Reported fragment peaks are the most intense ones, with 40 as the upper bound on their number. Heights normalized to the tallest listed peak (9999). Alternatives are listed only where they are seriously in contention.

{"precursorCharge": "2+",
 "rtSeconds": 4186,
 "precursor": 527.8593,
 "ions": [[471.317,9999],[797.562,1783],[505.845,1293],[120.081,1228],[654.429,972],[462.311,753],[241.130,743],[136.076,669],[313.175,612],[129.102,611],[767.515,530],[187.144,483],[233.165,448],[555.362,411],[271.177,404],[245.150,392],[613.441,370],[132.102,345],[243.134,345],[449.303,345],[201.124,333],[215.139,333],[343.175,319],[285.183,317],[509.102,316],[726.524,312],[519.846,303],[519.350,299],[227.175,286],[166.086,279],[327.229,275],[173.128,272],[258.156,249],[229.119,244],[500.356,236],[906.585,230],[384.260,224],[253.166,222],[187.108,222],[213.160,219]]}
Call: TRALLVLRL, probability 99%
Formula: C48H91N15O11 | Monoisotopic mass: 1053.7022 Da | Precursor mass error: +1.7 ppm | Bond coverage: 7 of 8 | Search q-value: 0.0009 | Protein match: Hydroxyproline dehydrogenase (PRODH2, Q9UF12) | Taxon: Homo sapiens | Residues whose order the peaks leave open: T1-R2
Annotated peaks: {"y1": 132.102, "b2-NH3": 241.130, "b2": 258.156, "y2-NH3": 271.177, "b7²⁺": 384.260, "b8²⁺": 462.311, "y4": 500.356, "precursor-NH3²⁺": 519.350, "b5": 555.362, "y5": 613.441, "b6": 654.429, "y6": 726.524, "b7": 767.515, "y7": 797.562, "b8-NH3": 906.585}

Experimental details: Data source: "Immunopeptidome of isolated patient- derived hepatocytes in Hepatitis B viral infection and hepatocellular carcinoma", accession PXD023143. The specimen is from Homo sapiens. Conditions of this sample: extract: HLA-I bound peptides (immunoprecipitation). Prep note: protease digestion skipped. How were the spectra acquired? On Orbitrap Fusion Lumos, using HCD.